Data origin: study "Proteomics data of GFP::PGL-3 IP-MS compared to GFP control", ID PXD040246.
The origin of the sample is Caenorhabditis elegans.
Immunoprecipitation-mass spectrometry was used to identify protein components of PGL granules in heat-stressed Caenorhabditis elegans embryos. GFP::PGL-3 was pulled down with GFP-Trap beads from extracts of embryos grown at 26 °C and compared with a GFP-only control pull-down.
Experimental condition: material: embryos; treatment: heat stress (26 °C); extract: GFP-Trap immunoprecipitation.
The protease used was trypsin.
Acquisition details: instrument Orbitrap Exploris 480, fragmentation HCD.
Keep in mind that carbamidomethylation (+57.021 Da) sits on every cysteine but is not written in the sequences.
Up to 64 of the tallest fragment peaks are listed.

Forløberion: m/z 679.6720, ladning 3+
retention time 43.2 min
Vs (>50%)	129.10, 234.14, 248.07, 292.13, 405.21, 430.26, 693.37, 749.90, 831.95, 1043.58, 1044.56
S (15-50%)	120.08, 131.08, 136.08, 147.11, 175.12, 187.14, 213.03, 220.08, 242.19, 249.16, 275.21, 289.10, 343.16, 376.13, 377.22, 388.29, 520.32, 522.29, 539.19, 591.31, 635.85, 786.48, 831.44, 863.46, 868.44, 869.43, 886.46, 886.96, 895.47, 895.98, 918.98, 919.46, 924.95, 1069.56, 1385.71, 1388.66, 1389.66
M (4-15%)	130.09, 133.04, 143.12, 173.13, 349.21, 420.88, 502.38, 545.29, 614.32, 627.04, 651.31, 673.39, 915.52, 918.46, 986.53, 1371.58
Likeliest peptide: SCQYLDNIGAELKDPVSK, 99%
Elemental formula: C87H141N23O31S; Error: +2.8 ppm; Explained intensity: 63%; Cleavages seen: 13 of 17; Source protein: Uncharacterized protein ZK1098.2 (ZK1098.2, P34601); Residues: 180-197; Measured neutral mass: 2035.994 Da; Residues the ladder does not order: S1-C2, N7-I8, G9-A10, P15-V16
Assignments:
m/z 147.11: y1
m/z 234.14: y2
m/z 430.26: y4
m/z 545.29: y5
m/z 673.39: y6
m/z 786.48: y7
m/z 915.52: y8
m/z 1043.58: y10
m/z 522.29: y10++
m/z 635.85: y12++
m/z 1385.71: y13
m/z 693.37: y13++
m/z 749.90: y14++
m/z 831.44: y15++
m/z 895.47: y16++
m/z 248.07: b2
m/z 376.13: b3
m/z 539.19: b4
m/z 129.10: y1-H2O
m/z 130.09: y1-NH3
m/z 886.46: y16-H2O++
m/z 886.96: y16-NH3++
m/z 220.08: a2
m/z 242.19: LK internal
m/z 289.10: CQ internal
m/z 292.13: QY internal
m/z 343.16: LDN internal
m/z 405.21: QYL internal
m/z 133.04: C(cam) immonium
m/z 136.08: Y immonium
m/z 831.95: y15++ iso1